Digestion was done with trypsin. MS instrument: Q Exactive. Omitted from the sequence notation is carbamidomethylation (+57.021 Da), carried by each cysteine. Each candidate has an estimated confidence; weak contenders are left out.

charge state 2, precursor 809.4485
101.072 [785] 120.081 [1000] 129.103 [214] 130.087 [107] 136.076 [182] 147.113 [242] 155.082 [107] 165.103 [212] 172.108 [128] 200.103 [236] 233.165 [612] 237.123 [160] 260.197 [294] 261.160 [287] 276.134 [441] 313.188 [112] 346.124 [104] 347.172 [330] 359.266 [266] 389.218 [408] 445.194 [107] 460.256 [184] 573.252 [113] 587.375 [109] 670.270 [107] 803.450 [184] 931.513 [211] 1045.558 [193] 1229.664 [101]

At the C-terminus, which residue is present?
Lysine, symbol K.

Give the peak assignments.
101.072 -> imm. Q, 120.081 -> imm. F, 129.103 -> y1-H2O, 130.087 -> y1-NH3, 147.113 -> y1, 172.108 -> int. QA-CO, 200.103 -> int. QA, 233.165 -> a2, 260.197 -> y2, 261.160 -> b2, 276.134 -> int. FQ, 313.188 -> int. QAL, 346.124 -> int. TDE, 347.172 -> int. FQA, 359.266 -> y3, 389.218 -> b3, 445.194 -> int. TDEV, 460.256 -> b4, 587.375 -> y5, 803.450 -> y7, 931.513 -> y9, 1045.558 -> y10, 1229.664 -> y12

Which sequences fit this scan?
IFQALNGATDEVVLK
Conf.: 0.99
Lower-ranked matches: none